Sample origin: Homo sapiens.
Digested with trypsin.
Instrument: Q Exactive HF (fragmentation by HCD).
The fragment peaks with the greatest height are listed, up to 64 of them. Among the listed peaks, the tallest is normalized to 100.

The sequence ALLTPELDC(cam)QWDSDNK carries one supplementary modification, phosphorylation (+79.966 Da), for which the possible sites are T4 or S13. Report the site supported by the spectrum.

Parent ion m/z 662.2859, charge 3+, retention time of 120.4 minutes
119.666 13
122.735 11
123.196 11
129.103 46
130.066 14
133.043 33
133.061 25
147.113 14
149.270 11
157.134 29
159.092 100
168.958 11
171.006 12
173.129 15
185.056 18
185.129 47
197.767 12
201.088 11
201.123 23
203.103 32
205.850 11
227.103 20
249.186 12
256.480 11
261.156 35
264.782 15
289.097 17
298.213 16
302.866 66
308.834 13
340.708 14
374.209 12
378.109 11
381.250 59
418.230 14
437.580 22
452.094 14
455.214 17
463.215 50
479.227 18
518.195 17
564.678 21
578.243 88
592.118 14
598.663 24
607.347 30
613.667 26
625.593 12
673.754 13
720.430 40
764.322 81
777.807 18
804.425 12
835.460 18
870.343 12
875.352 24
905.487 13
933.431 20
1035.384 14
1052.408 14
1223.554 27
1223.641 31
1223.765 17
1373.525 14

The site of modification is T4; the peptide is ALLT(ph)PELDC(cam)QWDSDNK. Modification at T4 explains y4 at 463.215, y5 at 578.243 and y6 at 764.322; modification at S13 does not.

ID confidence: 99%
Annotation: 129.103 (y1-H2O), 133.043 (immonium C(cam)), 147.113 (y1), 157.134 (a2), 159.092 (immonium W), 185.129 (b2), 227.103 (internal-PE), 261.156 (y2), 289.097 (internal-C(cam)Q), 298.213 (b3), 381.250 (b4-H3PO4), 455.214 (internal-PELD), 463.215 (y4), 479.227 (b4), 518.195 (y8-NH3(2+)), 578.243 (y5), 607.347 (b6-H3PO4), 720.430 (b7-H3PO4), 764.322 (y6), 835.460 (b8-H3PO4), 875.352 (y7-NH3), 933.431 (b8), 1035.384 (y8-NH3), 1052.408 (y8)